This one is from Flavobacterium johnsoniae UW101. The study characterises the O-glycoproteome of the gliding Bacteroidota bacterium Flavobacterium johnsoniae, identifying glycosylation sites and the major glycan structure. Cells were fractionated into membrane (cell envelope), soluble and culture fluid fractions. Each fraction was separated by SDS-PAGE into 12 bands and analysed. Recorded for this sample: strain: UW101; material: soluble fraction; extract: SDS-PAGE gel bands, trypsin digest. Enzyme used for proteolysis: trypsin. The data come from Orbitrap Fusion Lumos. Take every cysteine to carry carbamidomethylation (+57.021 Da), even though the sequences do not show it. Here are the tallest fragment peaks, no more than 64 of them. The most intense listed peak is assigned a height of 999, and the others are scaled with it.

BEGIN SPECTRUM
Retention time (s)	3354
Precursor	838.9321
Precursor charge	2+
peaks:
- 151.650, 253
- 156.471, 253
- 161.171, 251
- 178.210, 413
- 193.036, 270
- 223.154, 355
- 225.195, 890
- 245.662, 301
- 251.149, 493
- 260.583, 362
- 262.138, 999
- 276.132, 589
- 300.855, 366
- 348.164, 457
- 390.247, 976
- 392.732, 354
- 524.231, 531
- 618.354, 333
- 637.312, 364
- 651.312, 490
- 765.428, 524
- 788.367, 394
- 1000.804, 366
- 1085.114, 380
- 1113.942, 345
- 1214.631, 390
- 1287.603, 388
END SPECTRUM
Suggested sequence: [Delta:H(2)C(2)]-ILHIDFFQLFDDK (70%)
Precursor neutral mass: 1675.850 Da
Fragment annotation: 262.138 [y2], 524.231 [y4], 637.312 [y5], 1287.603 [y10], 390.247 [b3], 618.354 [b5], 765.428 [b6], 225.195 [a2], 223.154 [internal LH-CO], 251.149 [internal LH], 276.132 [internal FQ]